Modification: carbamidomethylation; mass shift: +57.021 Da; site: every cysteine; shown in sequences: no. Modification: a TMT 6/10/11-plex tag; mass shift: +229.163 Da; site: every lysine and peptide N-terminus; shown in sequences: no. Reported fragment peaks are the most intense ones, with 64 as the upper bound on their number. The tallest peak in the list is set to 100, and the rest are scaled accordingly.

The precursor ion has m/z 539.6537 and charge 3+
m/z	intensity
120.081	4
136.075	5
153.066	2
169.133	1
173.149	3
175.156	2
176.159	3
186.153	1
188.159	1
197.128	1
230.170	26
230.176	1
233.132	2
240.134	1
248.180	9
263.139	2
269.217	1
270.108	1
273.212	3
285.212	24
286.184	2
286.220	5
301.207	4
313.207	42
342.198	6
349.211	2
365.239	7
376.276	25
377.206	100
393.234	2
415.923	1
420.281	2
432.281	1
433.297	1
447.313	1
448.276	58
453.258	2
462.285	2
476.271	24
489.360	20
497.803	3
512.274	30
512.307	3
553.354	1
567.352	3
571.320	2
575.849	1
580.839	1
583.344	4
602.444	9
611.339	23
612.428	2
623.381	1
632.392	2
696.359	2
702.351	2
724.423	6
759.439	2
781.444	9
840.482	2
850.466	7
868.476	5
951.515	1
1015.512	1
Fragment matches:
| m/z | ion |
|---|---|
| 376.276 | y1 +K |
| 489.360 | y2 +I |
| 602.444 | y3 +L |
| 301.207 | b1 +A |
| 448.276 | b2 +F |
| 611.339 | b3 +Y |
| 724.423 | b4 +L |
| 781.444 | b5 +G |
| 868.476 | b6 +S |
| 1015.512 | b7 +M[Oxidation] |
| 850.466 | b6-18 |
| 951.515 | b7-64 |
| 273.212 | a1 |
| 420.281 | a2 |
| 583.344 | a3 |
| 840.482 | a6 |
| 120.081 | F immonium |
| 136.075 | Y immonium |
| 230.170 | tag ion |
First choice: AFYLGSM[Oxidation]LIK (near certain, 99%)
Mods: oxidation on M7
Molecular formula: C71[13C]8H127N13[15N]2O18S
Monoisotopic mass: 1615.9413 Da
Precursor error: -1.3 ppm
Intensity explained: 41%
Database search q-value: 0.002
Precursor neutral mass: 1615.939 Da

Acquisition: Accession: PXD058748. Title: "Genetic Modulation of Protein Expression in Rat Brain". The sample material stems from Rattus norvegicus. Brain proteomes of two parental rat strains and 29 HXB/BXH recombinant inbred strains were profiled by TMT-based proteomics to map genetic regulation of protein expression. Runs are fractions of pooled TMT-labelled samples, so individual strains are mixed within each run. Recorded for this sample: material: whole brain. The protein sample was treated with trypsin for digestion. Peptides were fragmented with HCD and the spectra were recorded on Orbitrap Fusion.